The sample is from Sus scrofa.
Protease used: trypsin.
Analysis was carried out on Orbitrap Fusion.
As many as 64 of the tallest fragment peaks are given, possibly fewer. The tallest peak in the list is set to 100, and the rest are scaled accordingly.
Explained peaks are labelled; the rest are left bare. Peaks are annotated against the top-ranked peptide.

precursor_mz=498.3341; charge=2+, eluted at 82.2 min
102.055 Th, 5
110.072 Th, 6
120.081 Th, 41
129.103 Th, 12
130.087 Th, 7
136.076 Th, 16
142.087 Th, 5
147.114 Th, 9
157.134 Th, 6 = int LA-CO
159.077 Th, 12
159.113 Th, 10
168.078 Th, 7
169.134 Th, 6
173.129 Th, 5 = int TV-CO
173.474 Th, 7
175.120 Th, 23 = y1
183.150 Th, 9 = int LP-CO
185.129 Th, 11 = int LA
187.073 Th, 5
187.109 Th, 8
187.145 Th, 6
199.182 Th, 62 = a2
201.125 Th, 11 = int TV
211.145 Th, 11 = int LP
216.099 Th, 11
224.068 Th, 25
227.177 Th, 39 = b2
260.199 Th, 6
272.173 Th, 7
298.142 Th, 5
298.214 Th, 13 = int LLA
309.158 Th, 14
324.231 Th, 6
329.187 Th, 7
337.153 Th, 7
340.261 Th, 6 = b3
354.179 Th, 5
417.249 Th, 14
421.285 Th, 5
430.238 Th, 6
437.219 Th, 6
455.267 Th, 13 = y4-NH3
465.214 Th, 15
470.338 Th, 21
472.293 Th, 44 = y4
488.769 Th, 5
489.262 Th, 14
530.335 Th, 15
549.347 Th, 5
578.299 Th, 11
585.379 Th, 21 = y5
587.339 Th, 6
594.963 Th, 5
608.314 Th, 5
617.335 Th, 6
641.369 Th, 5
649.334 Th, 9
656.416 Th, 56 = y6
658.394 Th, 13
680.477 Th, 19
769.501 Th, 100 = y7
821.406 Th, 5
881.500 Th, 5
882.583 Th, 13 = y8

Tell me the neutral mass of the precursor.
994.654 Da. Working: subtract the proton mass 1.00728 from the m/z, then multiply by 2.

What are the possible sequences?
ILLALPTVR
Est. probability: 99%
Close rivals: n/a

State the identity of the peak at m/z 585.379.
Ion: y5. m/z: 585.379. Corresponds to the last 5 residues (LPTVR), charge 1+.

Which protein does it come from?
Protein phosphatase 1 regulatory subunit 7 (A0A8D1WKB8), residues 341 to 349 (shared; other genes: 1).

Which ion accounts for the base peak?
m/z 769.501, ion y7, the last 7 residues (LALPTVR), charge 1+.